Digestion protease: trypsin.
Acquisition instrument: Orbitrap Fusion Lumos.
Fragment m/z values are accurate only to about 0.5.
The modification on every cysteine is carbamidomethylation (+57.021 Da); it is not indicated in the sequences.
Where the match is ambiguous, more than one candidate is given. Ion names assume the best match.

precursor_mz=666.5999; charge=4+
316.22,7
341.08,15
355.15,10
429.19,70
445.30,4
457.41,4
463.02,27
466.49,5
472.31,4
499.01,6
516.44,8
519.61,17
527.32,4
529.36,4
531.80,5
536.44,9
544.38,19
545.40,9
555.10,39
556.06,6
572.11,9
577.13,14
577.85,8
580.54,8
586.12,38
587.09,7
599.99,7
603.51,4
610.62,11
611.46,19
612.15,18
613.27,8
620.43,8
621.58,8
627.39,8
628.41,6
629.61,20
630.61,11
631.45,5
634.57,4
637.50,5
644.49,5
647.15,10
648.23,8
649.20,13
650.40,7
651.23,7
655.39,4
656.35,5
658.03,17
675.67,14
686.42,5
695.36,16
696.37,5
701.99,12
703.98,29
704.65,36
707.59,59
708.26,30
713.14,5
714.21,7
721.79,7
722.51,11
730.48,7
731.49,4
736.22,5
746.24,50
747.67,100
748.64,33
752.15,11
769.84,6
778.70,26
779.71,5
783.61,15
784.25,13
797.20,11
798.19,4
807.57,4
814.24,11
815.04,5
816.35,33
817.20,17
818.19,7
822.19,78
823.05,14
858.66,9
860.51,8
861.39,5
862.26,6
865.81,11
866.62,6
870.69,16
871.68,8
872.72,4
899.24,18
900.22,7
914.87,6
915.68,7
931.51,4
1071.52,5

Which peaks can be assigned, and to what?
y8 (730.48); y12(2+) (555.10); y13(2+) (611.46); y14(2+) (647.15); y15(2+) (675.67); y16(2+) (703.98); y17(2+) (747.67); y18(2+) (797.20); y23(3+) (707.59); y25(3+) (783.61); y26(3+) (822.19); b3 (316.22); b4 (429.19); b5 (544.38); b10 (1071.52); b10(2+) (536.44); b11(2+) (586.12); b12(2+) (629.61); b13(2+) (658.03); b16(2+) (778.70); b17(2+) (814.24); b18(2+) (870.69); b19(2+) (899.24); y5 or y10(2+) (463.02); y8 iso1 (731.49)

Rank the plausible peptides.
SLDLDPSKTNVSGGAIALGHPLGGSGSR - 0.99

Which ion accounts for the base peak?
Peak at m/z 747.67, assigned y17(2+): the last 17 residues (SGGAIALGHPLGGSGSR), charge 2+.